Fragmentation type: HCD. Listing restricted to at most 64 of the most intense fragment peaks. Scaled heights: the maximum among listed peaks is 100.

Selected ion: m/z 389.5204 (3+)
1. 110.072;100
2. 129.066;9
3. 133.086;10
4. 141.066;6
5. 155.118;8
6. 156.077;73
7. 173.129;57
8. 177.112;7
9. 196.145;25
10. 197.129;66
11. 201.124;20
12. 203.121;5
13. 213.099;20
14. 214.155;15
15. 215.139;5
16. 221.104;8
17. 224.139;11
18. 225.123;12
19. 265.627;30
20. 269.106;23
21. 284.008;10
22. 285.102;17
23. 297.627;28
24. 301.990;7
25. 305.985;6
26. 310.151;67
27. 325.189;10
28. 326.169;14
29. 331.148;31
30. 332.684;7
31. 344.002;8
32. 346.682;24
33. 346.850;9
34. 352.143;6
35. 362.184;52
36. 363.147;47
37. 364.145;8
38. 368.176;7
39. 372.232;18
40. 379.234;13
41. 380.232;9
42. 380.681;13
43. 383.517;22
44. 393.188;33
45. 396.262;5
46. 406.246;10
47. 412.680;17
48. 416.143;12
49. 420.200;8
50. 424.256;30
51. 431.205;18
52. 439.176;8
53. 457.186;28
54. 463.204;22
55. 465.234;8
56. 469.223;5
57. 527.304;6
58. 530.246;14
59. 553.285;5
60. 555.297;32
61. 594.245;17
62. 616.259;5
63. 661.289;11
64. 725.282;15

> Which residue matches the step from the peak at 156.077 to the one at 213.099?
Gap: 57.022 | Match: glycine (G) | Residue mass: 57.021

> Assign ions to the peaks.
156.08 y1 +H, 213.10 y2 +G, 310.15 y3 +P, 457.19 y4 +M(ox), 594.25 y5 +H, 297.63 y5(2+), 725.28 y6 +M, 363.15 y6(2+), 412.68 y7(2+) +V, 463.20 y8(2+) +T, 393.19 y4-CH4SO, 439.18 y4-H2O, 530.25 y5-CH4SO, 265.63 y5-CH4SO(2+), 661.29 y6-CH4SO, 331.15 y6-CH4SO(2+), 380.68 y7-CH4SO(2+), 431.21 y8-CH4SO(2+), 224.14 b2-H2O, 225.12 b2-NH3, 325.19 b3-H2O, 326.17 b3-NH3, 424.26 b4-H2O, 555.30 b5-H2O, 346.68 b6-H2O(2+), 420.20 b7-H2O(2+), 214.16 a2, 383.52 p-H2O(3+), 173.13 int(TV-CO), 197.13 int(LT-H2O), 201.12 int(TV), 215.14 int(LT), 269.11 int(MH), 285.10 int(HM(ox)), 368.18 int(VMH), 416.14 int(MHM(ox)), 469.22 int(TVMH), 110.07 immonium H

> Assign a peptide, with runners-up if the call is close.
QLTVMHM(ox)PGH, probability 0.99

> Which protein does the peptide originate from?
Acyl-coenzyme A thioesterase MBLAC2 (MBLAC2, Q68D91), residues 161 to 170.

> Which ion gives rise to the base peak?
The peak at m/z 110.072 is immonium H: the immonium ion of histidine.